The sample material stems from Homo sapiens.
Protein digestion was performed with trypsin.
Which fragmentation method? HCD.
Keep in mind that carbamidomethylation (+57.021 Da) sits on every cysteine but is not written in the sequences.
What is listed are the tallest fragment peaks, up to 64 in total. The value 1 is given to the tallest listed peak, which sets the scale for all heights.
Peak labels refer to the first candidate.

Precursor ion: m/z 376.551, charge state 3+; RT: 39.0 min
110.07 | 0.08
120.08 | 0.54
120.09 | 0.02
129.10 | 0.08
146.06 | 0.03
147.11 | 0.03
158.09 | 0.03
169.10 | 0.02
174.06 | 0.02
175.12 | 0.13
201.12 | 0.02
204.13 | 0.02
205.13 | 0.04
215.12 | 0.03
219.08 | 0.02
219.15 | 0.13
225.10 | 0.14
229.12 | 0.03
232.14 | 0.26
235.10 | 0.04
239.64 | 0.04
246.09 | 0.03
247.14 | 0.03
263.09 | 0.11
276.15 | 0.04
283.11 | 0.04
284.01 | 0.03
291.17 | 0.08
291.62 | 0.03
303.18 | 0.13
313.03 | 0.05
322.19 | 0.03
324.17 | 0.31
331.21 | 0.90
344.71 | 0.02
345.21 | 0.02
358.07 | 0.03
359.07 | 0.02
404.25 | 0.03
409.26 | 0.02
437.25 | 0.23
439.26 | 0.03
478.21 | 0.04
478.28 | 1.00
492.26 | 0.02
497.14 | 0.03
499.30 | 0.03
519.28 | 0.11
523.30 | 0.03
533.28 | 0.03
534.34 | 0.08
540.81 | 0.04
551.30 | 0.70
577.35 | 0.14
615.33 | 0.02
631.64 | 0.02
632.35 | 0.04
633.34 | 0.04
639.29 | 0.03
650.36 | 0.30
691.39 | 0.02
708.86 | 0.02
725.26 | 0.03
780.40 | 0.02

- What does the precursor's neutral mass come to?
  The value is 1126.631 Da, the product of (m/z − 1.00728) and 3.

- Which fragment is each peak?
  110.07: imm(H), 120.08: imm(F), 158.09: y1-NH3, 175.12: y1, 215.12: y2-NH3, 219.15: int. VF-CO, 225.10: b2, 232.14: y2, 239.64: y4^2, 247.14: int. VF, 276.15: b5^2, 324.17: b3, 331.21: y3, 409.26: a4, 437.25: b4, 478.28: y4, 523.30: a5, 533.28: b5-H2O, 551.30: b5, 577.35: y5, 632.35: b6-H2O, 633.34: b6-NH3, 650.36: b6, 691.39: y6, 780.40: b7-NH3

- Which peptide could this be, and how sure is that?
  1. HSVINVFVGR | 0.99

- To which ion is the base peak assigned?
  m/z 478.28 = y4; the last 4 residues (FVGR), charge 1+.

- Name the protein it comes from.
  NHS-like protein 1 (NHSL1, Q5SYE7), residues 638 to 647.

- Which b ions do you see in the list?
  b2, b3, b4, b5 and b6.

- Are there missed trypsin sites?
  No missed cleavages.